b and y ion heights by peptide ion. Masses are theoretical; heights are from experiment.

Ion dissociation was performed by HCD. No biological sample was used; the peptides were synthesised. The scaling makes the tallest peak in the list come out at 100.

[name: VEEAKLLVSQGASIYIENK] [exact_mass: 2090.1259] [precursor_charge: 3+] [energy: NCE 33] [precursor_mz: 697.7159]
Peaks
147.113 = 49 y_1;
229.118 = 84 b_2;
261.156 = 47 y_2;
358.161 = 26 b_3;
390.198 = 31 y_3;
503.282 = 39 y_4;
577.824 = 7 b_11 2+;
666.346 = 100 y_5;
670.377 = 23 b_6;
779.430 = 47 y_6;
783.461 = 41 b_7;
866.462 = 59 y_7;
882.529 = 23 b_8;
994.520 = 61 y_9;
1209.611 = 19 y_11
//

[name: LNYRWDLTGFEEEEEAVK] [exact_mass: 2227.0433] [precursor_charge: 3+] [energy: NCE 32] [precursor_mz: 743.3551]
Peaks
147.113 = 32 y_1;
228.134 = 16 b_2;
246.181 = 18 y_2;
317.218 = 22 y_3;
424.706 = 14 b_6 2+;
446.261 = 27 y_4;
531.772 = 10 b_8 2+;
547.299 = 15 b_4;
555.253 = 8 y_9 2+;
560.283 = 13 b_9 2+;
575.304 = 27 y_5;
698.338 = 3 b_11 2+;
704.346 = 46 y_6;
733.378 = 2 b_5;
833.389 = 100 y_7;
848.405 = 91 b_6;
919.434 = 3 y_15 2+;
961.489 = 60 b_7;
962.431 = 96 y_8;
1000.965 = 18 y_16 2+;
1057.987 = 10 y_17 2+;
1062.537 = 29 b_8;
1109.500 = 26 y_9;
1119.558 = 79 b_9;
1166.521 = 50 y_10;
1266.627 = 19 b_10;
1395.669 = 3 b_11
//

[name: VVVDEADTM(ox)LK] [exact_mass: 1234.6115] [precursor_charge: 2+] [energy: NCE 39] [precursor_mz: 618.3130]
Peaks
147.113 = 11 y_1;
199.144 = 100 b_2;
260.197 = 18 y_2;
298.213 = 3 b_3;
407.232 = 19 y_3;
508.280 = 27 y_4;
623.307 = 14 y_5;
694.344 = 19 y_6;
823.387 = 13 y_7;
938.414 = 25 y_8;
1037.482 = 14 y_9
//

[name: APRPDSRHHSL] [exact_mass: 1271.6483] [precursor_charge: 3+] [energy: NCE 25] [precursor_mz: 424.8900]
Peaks
110.071 = 9 Imm-H;
132.102 = 4 y_1;
219.134 = 19 y_2;
368.696 = 95 y_6 2+;
459.239 = 17 b_8 2+;
527.768 = 28 b_9 2+;
537.278 = 100 b_5;
571.284 = 6 b_10 2+
//

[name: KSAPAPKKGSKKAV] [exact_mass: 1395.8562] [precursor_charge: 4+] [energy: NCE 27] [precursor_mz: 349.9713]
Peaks
118.086 = 14 y_1;
189.123 = 8 y_2;
287.171 = 21 b_3;
314.875 = 22 y_9 3+;
370.905 = 57 y_11 3+;
384.224 = 18 b_4;
423.282 = 16 y_8 2+;
433.266 = 13 b_9 2+;
471.808 = 100 y_9 2+;
507.327 = 15 y_10 2+;
540.830 = 6 b_11 2+;
555.853 = 60 y_11 2+;
589.367 = 11 y_6;
717.462 = 24 y_7;
845.557 = 6 y_8
//

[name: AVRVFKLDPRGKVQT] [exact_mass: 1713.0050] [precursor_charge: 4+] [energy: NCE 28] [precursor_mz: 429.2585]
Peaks
120.066 = 1 y_1;
171.113 = 1 b_2;
248.124 = 1 y_2;
327.214 = 1 b_3;
344.709 = 1 y_6 2+;
347.193 = 1 y_3;
351.227 = 1 b_6 2+;
393.235 = 100 y_7 2+;
407.769 = 3 b_7 2+;
426.282 = 1 b_4;
465.282 = 55 b_8 2+;
489.637 = 1 b_13 3+;
507.291 = 1 y_9 2+;
532.323 = 1 b_14 3+;
548.330 = 1 y_14 3+;
571.338 = 1 y_10 2+;
573.351 = 6 b_5;
684.417 = 1 b_12 2+;
688.410 = 1 y_6;
701.446 = 3 b_6;
785.463 = 1 y_7;
814.530 = 1 b_7;
929.557 = 1 b_8
//

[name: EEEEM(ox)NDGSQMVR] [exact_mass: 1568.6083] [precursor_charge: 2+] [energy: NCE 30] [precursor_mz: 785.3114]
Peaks
175.119 = 52 y_1;
259.092 = 100 b_2;
274.187 = 20 y_2;
388.135 = 11 b_3;
405.228 = 12 y_3;
517.178 = 14 b_4;
677.340 = 49 y_6;
792.367 = 20 y_7;
906.410 = 36 y_8;
1053.445 = 60 y_9;
1182.488 = 48 y_10;
1311.530 = 17 y_11
//

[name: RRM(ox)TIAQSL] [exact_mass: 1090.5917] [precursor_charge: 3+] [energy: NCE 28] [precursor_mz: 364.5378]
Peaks
132.102 = 100 y_1;
219.134 = 27 y_2;
281.150 = 8 b_4 2+;
337.692 = 25 b_5 2+;
373.211 = 76 b_6 2+;
437.240 = 95 b_7 2+;
480.756 = 28 b_8 2+;
745.414 = 5 b_6
//

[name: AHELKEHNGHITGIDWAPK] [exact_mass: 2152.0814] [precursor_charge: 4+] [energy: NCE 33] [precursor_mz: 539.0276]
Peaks
147.113 = 31 y_1;
209.103 = 63 b_2;
226.119 = 2 b_4 2+;
244.166 = 100 y_2;
315.203 = 14 y_3;
338.146 = 27 b_3;
385.188 = 14 b_10 3+;
423.217 = 4 b_7 2+;
444.235 = 4 y_8 2+;
451.230 = 9 b_4;
456.565 = 12 b_12 3+;
475.573 = 5 b_13 3+;
501.282 = 27 y_4;
551.609 = 5 b_15 3+;
577.279 = 66 b_10 2+;
616.309 = 33 y_5;
633.821 = 10 b_11 2+;
637.315 = 5 b_17 3+;
712.855 = 16 b_13 2+;
723.368 = 10 y_13 2+;
729.393 = 9 y_6;
786.414 = 38 y_7;
826.911 = 30 b_15 2+;
887.462 = 41 y_8
//

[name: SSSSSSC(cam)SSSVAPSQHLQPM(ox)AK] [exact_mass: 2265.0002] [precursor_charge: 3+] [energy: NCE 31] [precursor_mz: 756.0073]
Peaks
147.113 = 14 y_1;
175.071 = 50 b_2;
218.150 = 21 y_2;
349.135 = 8 b_4;
462.238 = 87 y_4;
576.795 = 100 y_10 2+;
590.297 = 13 y_5;
612.314 = 60 y_11 2+;
703.381 = 13 y_6;
705.364 = 36 y_13 2+;
748.880 = 38 y_14 2+;
792.396 = 42 y_15 2+;
840.440 = 20 y_7;
872.411 = 55 y_16 2+;
915.927 = 41 y_17 2+;
959.443 = 25 y_18 2+;
1152.583 = 70 y_10;
1223.620 = 34 y_11
//

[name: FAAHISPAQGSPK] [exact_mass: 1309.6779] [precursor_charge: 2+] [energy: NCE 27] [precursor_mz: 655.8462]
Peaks
147.113 = 1 y_1;
219.113 = 6 b_2;
244.166 = 31 y_2;
290.150 = 3 b_3;
331.198 = 2 y_3;
388.219 = 6 y_4;
427.209 = 38 b_4;
490.751 = 1 b_10 2+;
511.275 = 63 y_10 2+;
516.278 = 2 y_5;
540.293 = 49 b_5;
546.793 = 38 y_11 2+;
582.312 = 10 y_12 2+;
587.315 = 2 y_6;
627.325 = 16 b_6;
684.367 = 29 y_7;
771.400 = 100 y_8;
795.415 = 3 b_8;
884.484 = 56 y_9;
923.473 = 4 b_9;
980.495 = 1 b_10;
1021.543 = 10 y_10;
1067.527 = 18 b_11;
1092.580 = 6 y_11
//

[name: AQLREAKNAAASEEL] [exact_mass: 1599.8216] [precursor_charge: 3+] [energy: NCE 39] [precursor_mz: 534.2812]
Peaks
132.102 = 100 y_1;
200.103 = 34 b_2;
235.148 = 1 b_4 2+;
261.145 = 2 y_2;
313.187 = 4 b_3;
399.235 = 3 b_7 2+;
456.257 = 16 b_8 2+;
491.775 = 19 b_9 2+;
527.294 = 11 b_10 2+;
562.812 = 5 b_11 2+;
598.331 = 16 b_5;
606.328 = 3 b_12 2+;
669.368 = 34 b_6;
670.849 = 3 b_13 2+;
797.463 = 17 b_7;
911.506 = 10 b_8;
982.543 = 7 b_9;
1053.580 = 6 b_10
//

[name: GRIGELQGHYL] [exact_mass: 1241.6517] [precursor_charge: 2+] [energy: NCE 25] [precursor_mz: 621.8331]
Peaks
132.102 = 3 y_1;
295.165 = 20 y_2;
432.224 = 5 y_3;
474.754 = 90 b_9 2+;
489.246 = 6 y_4;
513.278 = 5 b_5;
556.286 = 100 b_10 2+;
626.362 = 6 b_6;
754.421 = 13 b_7;
811.442 = 15 b_8;
948.501 = 25 b_9
//